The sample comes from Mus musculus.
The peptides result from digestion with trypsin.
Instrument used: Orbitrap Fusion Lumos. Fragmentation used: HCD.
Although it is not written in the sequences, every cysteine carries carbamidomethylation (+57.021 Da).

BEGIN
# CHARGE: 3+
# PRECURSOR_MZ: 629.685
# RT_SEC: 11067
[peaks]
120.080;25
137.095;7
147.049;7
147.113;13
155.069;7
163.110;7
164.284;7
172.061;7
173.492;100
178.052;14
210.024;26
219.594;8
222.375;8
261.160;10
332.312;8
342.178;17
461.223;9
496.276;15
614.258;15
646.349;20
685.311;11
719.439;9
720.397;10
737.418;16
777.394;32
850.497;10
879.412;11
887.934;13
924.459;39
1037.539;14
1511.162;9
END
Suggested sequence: IDGPLLQILFMNNAISK, probability 90%
Formula: C86H143N21O24S
From protein: Zinc finger CCHC domain-containing protein 8 (Zcchc8, Q9CYA6)
Organism: Mus musculus
Order not fixed by the main ion series: I1-L5, L6-Q7, N12-S16
Annotation:
- 120.08: immonium F
- 147.11: y1
- 496.28: b5
- 646.35: y6
- 720.40: b7-NH3
- 737.42: b7
- 777.39: y7
- 850.50: b8
- 924.46: y8
- 1037.54: y9